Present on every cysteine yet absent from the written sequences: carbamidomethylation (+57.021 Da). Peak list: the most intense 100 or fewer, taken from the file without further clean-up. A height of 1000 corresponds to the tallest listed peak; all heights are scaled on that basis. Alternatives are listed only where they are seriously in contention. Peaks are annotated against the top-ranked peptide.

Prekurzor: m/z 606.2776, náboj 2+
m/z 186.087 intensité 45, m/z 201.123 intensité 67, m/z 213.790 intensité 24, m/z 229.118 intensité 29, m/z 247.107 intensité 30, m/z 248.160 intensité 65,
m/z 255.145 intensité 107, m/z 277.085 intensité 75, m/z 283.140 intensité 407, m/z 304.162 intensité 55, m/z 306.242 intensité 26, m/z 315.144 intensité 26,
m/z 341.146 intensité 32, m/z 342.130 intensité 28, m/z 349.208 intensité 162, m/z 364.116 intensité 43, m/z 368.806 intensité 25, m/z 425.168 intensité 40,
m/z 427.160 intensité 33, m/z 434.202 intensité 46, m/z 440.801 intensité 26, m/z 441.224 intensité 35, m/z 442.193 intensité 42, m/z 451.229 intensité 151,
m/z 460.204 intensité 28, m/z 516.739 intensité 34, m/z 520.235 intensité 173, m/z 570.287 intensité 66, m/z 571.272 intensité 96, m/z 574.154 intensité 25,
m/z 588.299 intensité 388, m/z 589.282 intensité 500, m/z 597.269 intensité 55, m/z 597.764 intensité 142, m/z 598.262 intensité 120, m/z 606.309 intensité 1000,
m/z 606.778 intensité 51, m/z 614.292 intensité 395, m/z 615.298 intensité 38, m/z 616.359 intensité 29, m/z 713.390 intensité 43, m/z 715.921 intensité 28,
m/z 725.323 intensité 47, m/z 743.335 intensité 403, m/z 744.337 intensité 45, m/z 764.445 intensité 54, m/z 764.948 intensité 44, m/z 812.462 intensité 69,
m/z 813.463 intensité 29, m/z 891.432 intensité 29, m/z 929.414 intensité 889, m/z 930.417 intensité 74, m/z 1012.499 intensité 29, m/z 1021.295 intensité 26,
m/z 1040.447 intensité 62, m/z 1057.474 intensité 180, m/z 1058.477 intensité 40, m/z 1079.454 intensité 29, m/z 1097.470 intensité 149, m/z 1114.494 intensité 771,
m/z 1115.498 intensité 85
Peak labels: y6 929.414, y8 1114.494, b3 283.140, y5 743.335, y4 614.292, y7 1057.474, y7-H2O(2+) 520.235, y3 451.229, y8-NH3 1097.470, precursor-NH3(2+) 597.764, precursor-NH3(2+) iso1 598.262, a3 255.145, y8 iso1 1115.498, y6 iso1 930.417, y7-NH3 1040.447, precursor-H2O(2+) 597.269, y2 304.162, y5-H2O 725.323, y3-NH3 434.202, int GQ 186.087, y5 iso1 744.337, y7 iso1 1058.477, y4 iso1 615.298, int QW 315.144
Proposed sequence: PGQWEYFER, very high
Error: -0.1 ppm; Cleavages seen: 7 of 8; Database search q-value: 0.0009; Source protein: NADH-ubiquinone oxidoreductase-like protein (CTHT_0029890, G0S8H4); Protein positions: 251-259; Observed mass: 1210.541 Da

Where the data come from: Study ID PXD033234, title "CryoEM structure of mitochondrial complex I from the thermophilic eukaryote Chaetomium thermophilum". Sample species: Thermochaetoides thermophila. Sample details: material: purified mitochondrial complex I. Protease for the digest: trypsin. The fragmentation method was HCD, and the measurements were made on Orbitrap Fusion Lumos.